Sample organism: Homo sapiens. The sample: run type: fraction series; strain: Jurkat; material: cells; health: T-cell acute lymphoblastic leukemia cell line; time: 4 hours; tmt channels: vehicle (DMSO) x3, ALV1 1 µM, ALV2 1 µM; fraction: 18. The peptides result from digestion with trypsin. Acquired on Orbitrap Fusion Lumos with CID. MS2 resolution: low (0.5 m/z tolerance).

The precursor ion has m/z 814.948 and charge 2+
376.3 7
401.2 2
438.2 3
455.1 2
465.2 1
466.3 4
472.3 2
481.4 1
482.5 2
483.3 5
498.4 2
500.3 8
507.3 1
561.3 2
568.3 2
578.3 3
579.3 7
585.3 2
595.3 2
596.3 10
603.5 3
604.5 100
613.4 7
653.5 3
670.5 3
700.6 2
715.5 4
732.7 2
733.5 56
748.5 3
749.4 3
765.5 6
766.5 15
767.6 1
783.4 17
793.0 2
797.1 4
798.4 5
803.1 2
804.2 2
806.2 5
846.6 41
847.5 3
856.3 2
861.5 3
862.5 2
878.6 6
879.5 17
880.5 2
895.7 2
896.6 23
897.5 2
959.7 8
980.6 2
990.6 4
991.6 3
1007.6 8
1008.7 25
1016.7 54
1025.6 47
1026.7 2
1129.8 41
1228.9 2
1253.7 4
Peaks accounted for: 604.5 -> y3; 733.5 -> y4; 1016.7 -> y7; 1025.6 -> b10; 846.6 -> y5; 1129.8 -> y8; 1008.7 -> b10-NH3; 896.6 -> b9; 783.4 -> b8; 879.5 -> b9-NH3; 766.5 -> b8-NH3; 596.3 -> b6-NH3; 959.7 -> y6; 1007.6 -> b10-H2O; 500.3 -> b5; 613.4 -> b6; 376.3 -> y1; 765.5 -> b8-H2O; 878.6 -> b9-H2O; 806.2 -> prec-H2O^2+; 483.3 -> b5-NH3; 1253.7 -> b12; 715.5 -> y4-H2O; 847.5 -> y5 isotope; 653.5 -> b7-NH3; 670.5 -> b7; 1026.7 -> b10 isotope; 700.6 -> y11^2+; 880.5 -> b9-NH3 isotope; 897.5 -> b9 isotope; 767.6 -> b8-NH3 isotope
ID: DNNGVIGLLEPMK(+229.16)
Match confidence: 0.99
Next best: none
Molecular formula: C68[13C]4H122N17[15N]O22S
Explained intensity: 87%
Bonds covered: 8 of 12
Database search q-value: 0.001
Protein match: Regulator of chromosome condensation (RCC1, P18754)
Taxon: Homo sapiens